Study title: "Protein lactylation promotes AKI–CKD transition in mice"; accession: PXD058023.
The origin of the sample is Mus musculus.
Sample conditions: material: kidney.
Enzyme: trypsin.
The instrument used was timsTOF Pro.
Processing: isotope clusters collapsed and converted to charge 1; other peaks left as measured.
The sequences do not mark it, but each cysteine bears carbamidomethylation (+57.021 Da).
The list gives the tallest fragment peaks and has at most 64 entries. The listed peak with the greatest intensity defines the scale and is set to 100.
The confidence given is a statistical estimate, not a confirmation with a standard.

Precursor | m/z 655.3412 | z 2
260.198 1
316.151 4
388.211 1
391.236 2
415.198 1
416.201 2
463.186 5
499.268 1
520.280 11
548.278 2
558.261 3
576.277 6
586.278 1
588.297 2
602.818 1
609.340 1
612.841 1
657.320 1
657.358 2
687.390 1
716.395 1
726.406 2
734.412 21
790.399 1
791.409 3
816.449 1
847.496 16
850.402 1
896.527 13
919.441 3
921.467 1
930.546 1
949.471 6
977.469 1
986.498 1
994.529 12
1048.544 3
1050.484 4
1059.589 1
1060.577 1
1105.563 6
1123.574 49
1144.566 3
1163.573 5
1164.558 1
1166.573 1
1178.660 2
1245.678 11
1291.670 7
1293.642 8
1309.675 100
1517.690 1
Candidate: SVEM(ox)LK(hib)EMIK
Confidence in the match: 0.90
Other contenders: none
Explained intensity: 75%
Bonds covered: 8 of 9
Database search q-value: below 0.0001
Protein match: Pyruvate kinase PKM (Pkm, P52480)
Protein positions: 57-66
Peak labels: 260.198 (y2) | 316.151 (b3) | 391.236 (y3) | 463.186 (b4) | 520.280 (y4) | 548.278 (a5) | 558.261 (b5-H2O) | 576.277 (b5) | 602.818 (y9-H2O^2+) | 716.395 (y5-H2O) | 726.406 (b6-CH4SO) | 734.412 (y5) | 790.399 (b6) | 847.496 (y6) | 919.441 (b7) | 994.529 (y7) | 1050.484 (b8) | 1105.563 (y8-H2O) | 1123.574 (y8) | 1163.573 (b9) | 1309.675 (prec)